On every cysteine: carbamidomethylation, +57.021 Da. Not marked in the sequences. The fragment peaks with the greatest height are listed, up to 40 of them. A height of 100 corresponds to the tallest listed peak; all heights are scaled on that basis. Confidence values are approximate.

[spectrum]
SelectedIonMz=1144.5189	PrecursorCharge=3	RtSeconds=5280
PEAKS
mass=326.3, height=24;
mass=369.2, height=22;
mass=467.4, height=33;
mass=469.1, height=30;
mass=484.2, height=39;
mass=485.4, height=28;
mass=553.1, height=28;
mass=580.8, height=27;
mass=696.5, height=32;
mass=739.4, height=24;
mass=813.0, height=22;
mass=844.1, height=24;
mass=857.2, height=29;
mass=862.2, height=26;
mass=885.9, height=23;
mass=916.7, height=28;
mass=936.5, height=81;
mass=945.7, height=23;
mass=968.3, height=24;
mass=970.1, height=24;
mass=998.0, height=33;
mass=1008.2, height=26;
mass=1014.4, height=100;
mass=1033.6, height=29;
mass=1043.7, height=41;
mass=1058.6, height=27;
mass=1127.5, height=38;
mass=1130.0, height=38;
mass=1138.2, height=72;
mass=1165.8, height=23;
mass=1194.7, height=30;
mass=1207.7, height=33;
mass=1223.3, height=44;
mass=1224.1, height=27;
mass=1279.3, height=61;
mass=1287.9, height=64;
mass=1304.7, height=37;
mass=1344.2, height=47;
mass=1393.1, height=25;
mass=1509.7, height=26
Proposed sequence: VGAGEAFLLQGGDCAESFDEHSADN(+0.98)IRDFFR - 15% / VGAGEAFLLQ(+0.98)GGDCAESFDEHSADNIRDFFR - 15% / VGAGEAFLLQGGDCAESFDEHSADNIR(+0.98)DFFR - 5%
Measured neutral mass: 3430.535 Da
Peak annotations (first sequence): 467.4 -> b6-H2O; 469.1 -> y3; 485.4 -> b6; 885.9 -> y14 2+; 1043.7 -> b11; 1287.9 -> y22 2+; 1344.2 -> y23 2+; 1509.7 -> y26 2+

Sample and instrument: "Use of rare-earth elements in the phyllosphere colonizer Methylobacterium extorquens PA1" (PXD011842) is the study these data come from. Species sampled: Methylorubrum extorquens PA1. Experimental condition: strain: PA1; material: bacterial cells. Proteolytic enzyme: trypsin. Fragmentation: HCD; instrument: Orbitrap Fusion. Fragment masses are of low resolution, good to about 0.5 m/z.